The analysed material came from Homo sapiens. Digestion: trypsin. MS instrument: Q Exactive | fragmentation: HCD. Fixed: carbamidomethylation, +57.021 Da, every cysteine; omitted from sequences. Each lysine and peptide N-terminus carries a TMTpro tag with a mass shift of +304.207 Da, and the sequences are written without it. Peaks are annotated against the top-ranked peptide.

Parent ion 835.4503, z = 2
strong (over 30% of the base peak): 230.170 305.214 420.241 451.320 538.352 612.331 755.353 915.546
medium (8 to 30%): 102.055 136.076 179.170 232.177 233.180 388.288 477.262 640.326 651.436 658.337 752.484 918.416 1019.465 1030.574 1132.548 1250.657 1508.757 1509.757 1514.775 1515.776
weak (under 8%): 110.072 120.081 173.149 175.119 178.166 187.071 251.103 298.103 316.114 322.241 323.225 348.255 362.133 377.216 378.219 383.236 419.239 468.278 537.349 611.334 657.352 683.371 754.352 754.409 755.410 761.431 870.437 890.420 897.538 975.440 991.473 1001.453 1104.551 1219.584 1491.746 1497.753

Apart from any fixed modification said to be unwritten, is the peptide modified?
Yes, it carries deamidation on N4.

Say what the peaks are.
136.076 imm Y, 305.214 tag ion, 420.241 b1, 451.320 y1, 477.262 b2, 538.352 y2, 612.331 a3, 640.326 b3, 651.436 y3, 752.484 y4, 755.353 b4, 890.420 a5, 897.538 y5-18, 915.546 y5, 918.416 b5, 991.473 a6, 1001.453 b6-18, 1019.465 b6, 1030.574 y6, 1104.551 a7, 1132.548 b7, 1219.584 b8, 1250.657 y8

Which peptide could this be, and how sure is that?
DGYN(deam)YTLSK (very strong)

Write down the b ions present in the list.
b1, b2, b3, b4, b5, b6, b7 and b8.